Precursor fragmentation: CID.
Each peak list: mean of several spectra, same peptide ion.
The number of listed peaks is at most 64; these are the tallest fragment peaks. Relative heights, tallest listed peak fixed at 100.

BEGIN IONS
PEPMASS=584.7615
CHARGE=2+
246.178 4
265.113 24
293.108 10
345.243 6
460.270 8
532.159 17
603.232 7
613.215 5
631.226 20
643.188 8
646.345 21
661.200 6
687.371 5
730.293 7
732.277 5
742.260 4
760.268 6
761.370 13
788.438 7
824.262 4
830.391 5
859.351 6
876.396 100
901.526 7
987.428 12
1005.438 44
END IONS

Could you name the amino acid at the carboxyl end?
That is lysine (K).

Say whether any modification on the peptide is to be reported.
Yes. On the peptide: deamidation on N3.

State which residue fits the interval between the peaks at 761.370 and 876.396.
The observed gap, 115.026, agrees with the residue mass of asparagine (N) with deamidation, 115.027.

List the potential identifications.
YEN[+0.9840]DWDVVK
Confidence: near certain, 99%

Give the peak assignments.
876.396 y7
1005.438 y8
265.113 a2
646.345 y5
532.159 internal-N[+0.9840]DWD
761.370 y6
987.428 y8-H2O
293.108 b2
460.270 y4
345.243 y3
824.262 b6
246.178 y2

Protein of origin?
2,3-bisphosphoglycerate-independent phosphoglycerate mutase (P30792), residues 214 to 222.

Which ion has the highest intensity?
The identity of the m/z 876.396 peak is y7: the last 7 residues (NDWDVVK), charge 1+.

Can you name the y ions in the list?
y2, y3, y4, y5, y6, y7 and y8.

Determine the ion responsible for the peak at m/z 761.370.
The signal at m/z 761.370 corresponds to y6, namely the last 6 residues (DWDVVK), charge 1+.